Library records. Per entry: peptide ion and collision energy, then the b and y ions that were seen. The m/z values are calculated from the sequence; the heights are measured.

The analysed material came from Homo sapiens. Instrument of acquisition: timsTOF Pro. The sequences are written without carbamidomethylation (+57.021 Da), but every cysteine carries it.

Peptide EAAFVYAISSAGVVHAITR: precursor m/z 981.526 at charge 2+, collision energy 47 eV
[389.251, 85] [y3]
[419.193, 84] [b4]
[460.288, 20] [y4]
[518.261, 100] [b5]
[597.347, 39] [y5]
[681.324, 84] [b6]
[696.415, 58] [y6]
[752.361, 49] [b7]
[795.484, 67] [y7]
[852.505, 54] [y8]
[923.542, 36] [y9]
[1010.574, 40] [y10]
[1097.606, 93] [y11]
[1210.690, 48] [y12]
[1281.727, 51] [y13]
[1444.791, 51] [y14]

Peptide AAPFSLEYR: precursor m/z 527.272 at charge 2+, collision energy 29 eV
[240.134, 25] [b3]
[338.182, 76] [y2]
[467.225, 29] [y3]
[580.309, 75] [y4]
[667.341, 87] [y5]
[814.409, 100] [y6]
[911.462, 52] [y7]

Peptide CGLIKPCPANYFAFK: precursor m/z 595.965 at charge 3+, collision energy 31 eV
[294.181, 43] [y2]
[331.143, 36] [b3]
[365.218, 37] [y3]
[415.207, 100] [b7^2+]
[444.228, 35] [b4]
[512.287, 94] [y4]
[556.273, 59] [b10^2+]
[572.323, 71] [b5]
[607.787, 57] [y10^2+]
[637.805, 46] [b11^2+]
[669.375, 41] [b6]
[671.834, 33] [y11^2+]
[675.350, 50] [y5]
[711.339, 22] [b12^2+]
[728.376, 78] [y12^2+]
[789.393, 29] [y6]
[813.429, 58] [y14^2+]
[829.406, 26] [b7]
[860.430, 85] [y7]
[957.483, 76] [y8]
[997.496, 7] [b9]
[1214.566, 44] [y10]
[1274.602, 29] [b11]
[1342.661, 39] [y11]

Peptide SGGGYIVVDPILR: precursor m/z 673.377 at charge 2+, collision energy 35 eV
[259.104, 93] [b4]
[422.167, 49] [b5]
[498.340, 93] [y4]
[535.251, 65] [b6]
[613.367, 100] [y5]
[634.320, 32] [b7]
[712.435, 69] [y6]
[811.504, 57] [y7]
[924.588, 56] [y8]